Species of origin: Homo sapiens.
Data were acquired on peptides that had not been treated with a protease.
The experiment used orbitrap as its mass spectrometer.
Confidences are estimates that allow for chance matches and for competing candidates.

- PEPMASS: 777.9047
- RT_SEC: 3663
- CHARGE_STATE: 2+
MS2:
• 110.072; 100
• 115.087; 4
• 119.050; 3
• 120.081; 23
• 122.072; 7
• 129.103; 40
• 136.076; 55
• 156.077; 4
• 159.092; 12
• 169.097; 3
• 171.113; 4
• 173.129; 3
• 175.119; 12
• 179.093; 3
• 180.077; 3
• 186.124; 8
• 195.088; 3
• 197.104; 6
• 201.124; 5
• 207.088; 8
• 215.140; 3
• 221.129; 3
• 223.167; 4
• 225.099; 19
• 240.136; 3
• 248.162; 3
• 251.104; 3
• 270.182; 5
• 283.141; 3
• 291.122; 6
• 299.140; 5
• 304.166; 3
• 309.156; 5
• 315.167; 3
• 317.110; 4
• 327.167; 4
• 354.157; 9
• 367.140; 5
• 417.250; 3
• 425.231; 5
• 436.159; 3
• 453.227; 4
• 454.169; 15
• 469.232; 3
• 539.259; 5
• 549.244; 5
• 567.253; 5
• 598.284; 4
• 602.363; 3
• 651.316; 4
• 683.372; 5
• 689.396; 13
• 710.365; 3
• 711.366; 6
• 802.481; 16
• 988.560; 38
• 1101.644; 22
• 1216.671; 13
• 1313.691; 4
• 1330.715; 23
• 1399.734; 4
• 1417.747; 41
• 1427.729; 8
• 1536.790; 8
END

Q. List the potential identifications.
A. HSNDIWISNIVTR
Reliability: 99%
Lower-ranked matches: none close

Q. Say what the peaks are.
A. H immonium at 110.072 | y12 at 1417.747 | y8 at 988.560 | y11 at 1330.715 | y9 at 1101.644 | b2 at 225.099 | y7 at 802.481 | b4 at 454.169 | y6 at 689.396 | y10 at 1216.671 | W immonium at 159.092 | y1 at 175.119 | b2-H2O at 207.088 | a2 at 197.104 | a5 at 539.259 | b5 at 567.253 | b5-H2O at 549.244 | IS internal at 201.124 | y12-H2O at 1399.734 | SND internal at 317.110 | y11-NH3 at 1313.691 | b4-H2O at 436.159 | ISN internal at 315.167 | IS-CO internal at 173.129 | y5 at 602.363

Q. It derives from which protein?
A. Dipeptidyl peptidase 8 (DPP8, Q6V1X1), residues 232 to 244.